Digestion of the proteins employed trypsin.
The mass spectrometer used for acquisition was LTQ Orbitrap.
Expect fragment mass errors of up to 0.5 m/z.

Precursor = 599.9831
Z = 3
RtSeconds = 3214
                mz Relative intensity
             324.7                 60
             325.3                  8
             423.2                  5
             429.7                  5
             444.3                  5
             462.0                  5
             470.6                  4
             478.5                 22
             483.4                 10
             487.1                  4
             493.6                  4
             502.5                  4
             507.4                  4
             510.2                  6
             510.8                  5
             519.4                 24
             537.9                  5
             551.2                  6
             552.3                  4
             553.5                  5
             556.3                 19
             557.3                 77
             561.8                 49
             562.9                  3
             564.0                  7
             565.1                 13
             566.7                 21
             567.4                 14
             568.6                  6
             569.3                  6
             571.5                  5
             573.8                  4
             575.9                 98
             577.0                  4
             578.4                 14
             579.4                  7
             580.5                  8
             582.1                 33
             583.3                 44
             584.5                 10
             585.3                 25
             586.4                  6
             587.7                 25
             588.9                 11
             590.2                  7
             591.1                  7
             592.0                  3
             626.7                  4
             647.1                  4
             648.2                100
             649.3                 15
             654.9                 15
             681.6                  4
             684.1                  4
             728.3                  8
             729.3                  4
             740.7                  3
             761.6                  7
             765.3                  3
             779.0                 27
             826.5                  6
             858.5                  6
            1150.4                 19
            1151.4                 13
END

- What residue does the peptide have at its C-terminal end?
  R = arginine.

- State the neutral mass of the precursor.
  1796.927 Da [(m/z − 1.00728) × 3].

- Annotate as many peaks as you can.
  y5^2	324.7
y3	423.2
y8^2	478.5
b10^2	519.4
y4	551.2
y14^3	557.3
b11^2	575.9
y5	648.2
y5 isotope	649.3
y11^2	654.9
y12^2	728.3
y6	761.6
y13^2	779.0
y7	858.5
b11	1150.4
b11 isotope	1151.4

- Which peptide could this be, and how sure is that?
  AGLTFSHEPPLPQNQR[+6.0201] - 99%

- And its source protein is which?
  Protein MON2 homolog (Mon2, Q80TL7), residues 843 to 858.

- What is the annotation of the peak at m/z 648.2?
  m/z 648.2 represents y5, namely the last 5 residues (PQNQR), charge 1+.